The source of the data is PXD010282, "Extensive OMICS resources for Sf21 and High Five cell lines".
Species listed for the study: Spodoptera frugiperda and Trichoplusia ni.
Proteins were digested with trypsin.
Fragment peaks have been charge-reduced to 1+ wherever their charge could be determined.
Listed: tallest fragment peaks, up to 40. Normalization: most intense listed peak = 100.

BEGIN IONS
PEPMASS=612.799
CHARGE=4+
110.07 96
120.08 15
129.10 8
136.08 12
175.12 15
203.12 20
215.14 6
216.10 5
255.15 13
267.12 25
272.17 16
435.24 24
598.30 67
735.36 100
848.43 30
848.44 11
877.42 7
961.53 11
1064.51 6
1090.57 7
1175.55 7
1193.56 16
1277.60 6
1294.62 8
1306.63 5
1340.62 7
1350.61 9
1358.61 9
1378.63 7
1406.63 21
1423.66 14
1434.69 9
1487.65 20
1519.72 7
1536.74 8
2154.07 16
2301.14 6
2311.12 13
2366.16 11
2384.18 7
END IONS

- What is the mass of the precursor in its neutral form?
  A neutral mass of 2447.167 Da follows from (m/z − 1.00728) × 4.

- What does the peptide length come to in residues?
  The peptide has 19 residues.

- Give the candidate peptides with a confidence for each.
  M[+15.9949]FSERPLHTNEEIIHYYPR, high

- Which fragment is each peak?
  175.12 y1, 272.17 y2, 435.24 y3, 598.30 y4, 735.36 y5, 848.44 y6, 961.53 y7, 1090.57 y8, 1434.69 y11, 2154.07 y17, 2301.14 y18, 877.42 b7, 1358.61 b11, 1487.65 b12, 255.15 y2-NH3, 1294.62 b11-CH4SO, 1423.66 b12-CH4SO, 1536.74 b13-CH4SO, 267.12 a2, 216.10 internal TN, 110.07 imm. H, 120.08 imm. F, 136.08 imm. Y